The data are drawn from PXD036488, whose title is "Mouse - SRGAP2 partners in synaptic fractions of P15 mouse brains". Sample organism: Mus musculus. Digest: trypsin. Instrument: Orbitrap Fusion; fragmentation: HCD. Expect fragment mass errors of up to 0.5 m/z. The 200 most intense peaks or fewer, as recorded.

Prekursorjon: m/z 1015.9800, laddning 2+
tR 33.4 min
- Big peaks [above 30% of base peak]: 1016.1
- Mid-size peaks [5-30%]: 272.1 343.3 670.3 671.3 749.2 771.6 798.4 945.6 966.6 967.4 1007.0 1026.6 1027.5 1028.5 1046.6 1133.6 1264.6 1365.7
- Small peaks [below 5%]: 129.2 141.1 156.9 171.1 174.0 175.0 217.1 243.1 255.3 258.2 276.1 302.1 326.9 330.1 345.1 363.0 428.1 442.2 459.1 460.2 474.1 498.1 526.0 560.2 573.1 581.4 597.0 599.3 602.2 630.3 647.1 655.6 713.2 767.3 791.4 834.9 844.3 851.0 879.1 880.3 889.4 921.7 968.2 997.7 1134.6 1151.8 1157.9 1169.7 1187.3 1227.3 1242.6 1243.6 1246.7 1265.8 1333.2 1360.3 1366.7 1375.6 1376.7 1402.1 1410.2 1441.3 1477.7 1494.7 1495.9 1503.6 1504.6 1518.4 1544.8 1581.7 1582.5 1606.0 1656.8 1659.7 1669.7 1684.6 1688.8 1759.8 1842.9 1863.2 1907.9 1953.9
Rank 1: STSSSSETMSTFKPMVAPR, 99%
PTMs: none
Precursor error: +0.3 ppm
Explained intensity: 42%
Protein match: SLIT-ROBO Rho GTPase-activating protein 1 (Srgap1, Q91Z69)
Protein positions: 1004-1022
Precursor neutral mass: 2029.945 Da
Fragment matches: 171.1 -> b2-H2O; 175.0 -> y1; 258.2 -> b3-H2O; 272.1 -> y2; 276.1 -> b3; 343.3 -> y3; 345.1 -> b4-H2O; 363.0 -> b4; 442.2 -> y4; 573.1 -> y5; 670.3 -> y6; 671.3 -> y6 iso1; 749.2 -> b8-H2O; 767.3 -> b8; 791.4 -> y14++; 798.4 -> y7; 834.9 -> y15++; 945.6 -> y8; 967.4 -> b10-H2O; 1007.0 -> parent-H2O++; 1046.6 -> y9; 1133.6 -> y10; 1134.6 -> y10 iso1; 1246.7 -> y11-H2O; 1264.6 -> y11; 1265.8 -> y11 iso1; 1365.7 -> y12; 1366.7 -> y12 iso1; 1477.7 -> y13-NH3; 1494.7 -> y13; 1581.7 -> y14; 1582.5 -> y14 iso1; 1688.8 -> b16; 1759.8 -> b17; 1842.9 -> y17